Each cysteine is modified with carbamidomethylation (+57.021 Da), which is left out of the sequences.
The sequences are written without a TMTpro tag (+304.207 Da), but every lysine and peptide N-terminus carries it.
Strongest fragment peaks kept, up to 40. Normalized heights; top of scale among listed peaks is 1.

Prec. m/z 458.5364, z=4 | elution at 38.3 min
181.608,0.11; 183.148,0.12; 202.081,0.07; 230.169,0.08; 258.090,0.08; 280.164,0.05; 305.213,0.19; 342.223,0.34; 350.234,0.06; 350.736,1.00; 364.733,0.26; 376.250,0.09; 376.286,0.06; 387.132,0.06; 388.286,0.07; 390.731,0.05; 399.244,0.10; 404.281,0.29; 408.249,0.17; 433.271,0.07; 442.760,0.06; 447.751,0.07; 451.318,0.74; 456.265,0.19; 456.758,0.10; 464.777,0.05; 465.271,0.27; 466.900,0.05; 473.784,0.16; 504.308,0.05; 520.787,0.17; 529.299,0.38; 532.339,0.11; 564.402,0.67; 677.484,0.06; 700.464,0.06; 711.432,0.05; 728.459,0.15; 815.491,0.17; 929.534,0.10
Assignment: VQT(-h2o)LSNQPLLK (prob. 85%)
PTMs: dehydration on T3
Precursor error: -3.2 ppm
Intensity explained: 38%
Source protein: Cell cycle and apoptosis regulator protein 2 (CCAR2, Q8N163)
Position in protein: 113-123
Precursor neutral mass: 1830.116 Da
Fragment ions: y1 451.32 | y2 564.40 | b1 404.28 | tag ion 305.21 | b5 815.49 | b4 728.46 | b2 532.34 | b6 929.53 | y3 677.48 | a1 376.29 | a4 700.46 | b4-NH3 711.43

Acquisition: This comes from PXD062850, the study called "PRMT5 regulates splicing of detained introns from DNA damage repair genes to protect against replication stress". Sample source (organism): Homo sapiens. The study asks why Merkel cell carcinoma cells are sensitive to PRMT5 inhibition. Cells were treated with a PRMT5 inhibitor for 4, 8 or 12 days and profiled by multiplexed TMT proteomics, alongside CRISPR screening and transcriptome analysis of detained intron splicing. Experimental condition: material: Merkel cell carcinoma cells. Cleavage enzyme: trypsin. The fragmentation method was HCD, and the measurements were made on Orbitrap Eclipse.